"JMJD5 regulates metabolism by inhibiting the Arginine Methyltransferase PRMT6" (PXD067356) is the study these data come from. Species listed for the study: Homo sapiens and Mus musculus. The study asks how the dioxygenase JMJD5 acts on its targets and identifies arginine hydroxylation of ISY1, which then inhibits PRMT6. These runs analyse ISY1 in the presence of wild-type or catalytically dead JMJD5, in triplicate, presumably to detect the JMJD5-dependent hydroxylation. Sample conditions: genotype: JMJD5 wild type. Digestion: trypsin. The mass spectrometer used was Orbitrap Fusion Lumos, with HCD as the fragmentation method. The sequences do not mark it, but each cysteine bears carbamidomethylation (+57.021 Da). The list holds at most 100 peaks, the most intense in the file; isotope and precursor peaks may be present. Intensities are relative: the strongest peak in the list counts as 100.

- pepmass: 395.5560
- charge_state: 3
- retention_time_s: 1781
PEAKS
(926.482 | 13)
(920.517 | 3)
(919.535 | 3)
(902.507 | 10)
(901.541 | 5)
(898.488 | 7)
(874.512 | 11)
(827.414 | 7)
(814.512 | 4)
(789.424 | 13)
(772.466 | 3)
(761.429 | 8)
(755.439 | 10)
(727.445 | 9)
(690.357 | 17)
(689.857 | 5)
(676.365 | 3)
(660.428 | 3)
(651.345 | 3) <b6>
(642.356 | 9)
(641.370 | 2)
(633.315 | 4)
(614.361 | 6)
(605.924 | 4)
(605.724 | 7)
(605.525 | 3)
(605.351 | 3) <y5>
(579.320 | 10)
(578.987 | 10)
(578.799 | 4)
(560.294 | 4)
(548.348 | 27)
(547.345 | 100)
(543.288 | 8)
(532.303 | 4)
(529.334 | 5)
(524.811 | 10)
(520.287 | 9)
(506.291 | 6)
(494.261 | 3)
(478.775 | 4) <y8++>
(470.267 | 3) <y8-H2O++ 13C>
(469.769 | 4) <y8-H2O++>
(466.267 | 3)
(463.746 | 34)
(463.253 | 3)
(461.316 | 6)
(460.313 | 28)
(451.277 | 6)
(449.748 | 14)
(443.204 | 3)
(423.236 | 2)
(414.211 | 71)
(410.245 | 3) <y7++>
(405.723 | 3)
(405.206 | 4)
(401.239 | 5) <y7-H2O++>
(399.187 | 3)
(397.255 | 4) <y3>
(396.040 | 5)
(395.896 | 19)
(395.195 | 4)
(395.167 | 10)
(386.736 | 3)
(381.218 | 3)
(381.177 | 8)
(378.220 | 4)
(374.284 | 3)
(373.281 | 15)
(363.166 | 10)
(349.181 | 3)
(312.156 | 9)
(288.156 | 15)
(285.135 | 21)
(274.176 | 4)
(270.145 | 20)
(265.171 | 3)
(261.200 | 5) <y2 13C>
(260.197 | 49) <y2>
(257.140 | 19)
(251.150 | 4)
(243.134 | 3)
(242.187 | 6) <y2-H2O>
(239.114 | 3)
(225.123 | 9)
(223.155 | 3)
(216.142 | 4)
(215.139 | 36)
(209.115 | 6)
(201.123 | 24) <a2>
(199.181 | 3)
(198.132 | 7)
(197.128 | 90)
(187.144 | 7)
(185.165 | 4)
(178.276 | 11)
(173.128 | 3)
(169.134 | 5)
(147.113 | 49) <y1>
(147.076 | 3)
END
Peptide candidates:
  DIHTLAHHLK | 80%